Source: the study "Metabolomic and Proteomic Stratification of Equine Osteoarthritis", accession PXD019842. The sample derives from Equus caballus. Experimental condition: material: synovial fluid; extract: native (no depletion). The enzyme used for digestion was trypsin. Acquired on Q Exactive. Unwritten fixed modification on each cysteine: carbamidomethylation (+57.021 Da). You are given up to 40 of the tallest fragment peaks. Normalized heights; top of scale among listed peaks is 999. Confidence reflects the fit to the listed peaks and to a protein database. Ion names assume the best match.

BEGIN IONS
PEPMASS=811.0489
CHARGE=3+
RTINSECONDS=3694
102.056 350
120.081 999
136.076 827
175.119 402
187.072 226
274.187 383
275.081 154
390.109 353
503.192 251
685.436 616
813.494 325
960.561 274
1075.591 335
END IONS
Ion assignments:
- y1, 175.119
- y2, 274.187
- y6, 685.436
- y7, 813.494
- y8, 960.561
- y9, 1075.591
- b2, 275.081
- b3, 390.109
- b4, 503.192
- int(GE), 187.072
- immonium E, 102.056
- immonium F, 120.081
- immonium Y, 136.076
Candidate sequences:
1. NCDLFEEVGEYDFQNALIVR [0.90]
Chemical formula: C107H159N27O36S | Monoisotopic mass: 2430.1162 Da | Intensity explained: 100% | Source protein: Albumin (ALB, P35747) | Taxon: Equus caballus | Observed mass: 2430.125 Da | Order not shown by the fragments: N1-C2, F5-Y11, N15-I18